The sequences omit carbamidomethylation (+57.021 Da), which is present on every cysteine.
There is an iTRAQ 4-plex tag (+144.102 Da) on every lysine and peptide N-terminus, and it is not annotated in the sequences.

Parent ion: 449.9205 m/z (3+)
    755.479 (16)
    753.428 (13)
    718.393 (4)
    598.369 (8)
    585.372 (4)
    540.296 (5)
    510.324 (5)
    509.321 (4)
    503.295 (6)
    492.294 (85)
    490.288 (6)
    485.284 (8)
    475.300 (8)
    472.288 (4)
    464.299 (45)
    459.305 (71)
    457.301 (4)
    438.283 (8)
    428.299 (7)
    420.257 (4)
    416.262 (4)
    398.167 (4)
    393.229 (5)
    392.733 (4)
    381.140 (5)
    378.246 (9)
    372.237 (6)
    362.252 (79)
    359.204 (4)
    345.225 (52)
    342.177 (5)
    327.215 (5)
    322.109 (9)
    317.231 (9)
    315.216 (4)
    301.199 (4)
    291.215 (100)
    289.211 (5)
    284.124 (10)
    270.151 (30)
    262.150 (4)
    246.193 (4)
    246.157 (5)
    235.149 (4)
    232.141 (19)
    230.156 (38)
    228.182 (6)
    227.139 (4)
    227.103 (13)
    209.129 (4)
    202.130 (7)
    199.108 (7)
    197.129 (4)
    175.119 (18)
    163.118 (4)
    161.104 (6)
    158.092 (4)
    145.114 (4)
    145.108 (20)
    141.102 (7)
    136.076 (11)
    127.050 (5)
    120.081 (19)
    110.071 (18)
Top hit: SLFPEGNPAK - confident
Molecular formula: C56[13C]6H98N14[15N]2O17; Calculated monoisotopic mass: 1346.7438 Da; Precursor error: -3.0 ppm; Species: Mus musculus
Matched peaks:
imm F 120.081
tag ion 145.108
internal PE-CO 199.108
internal PE 227.103
y3^2 230.156
b1 232.141
internal PEG 284.124
y1 291.215
a2 317.231
b2-H2O 327.215
b2 345.225
y2 362.252
internal PEGN 398.167
y3 459.305
a3 464.299
b3 492.294
b5 718.393

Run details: The sample was prepared from Mus musculus. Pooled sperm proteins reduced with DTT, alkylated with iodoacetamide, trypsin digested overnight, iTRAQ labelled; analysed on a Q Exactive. Enzyme: trypsin. Measured on Q Exactive.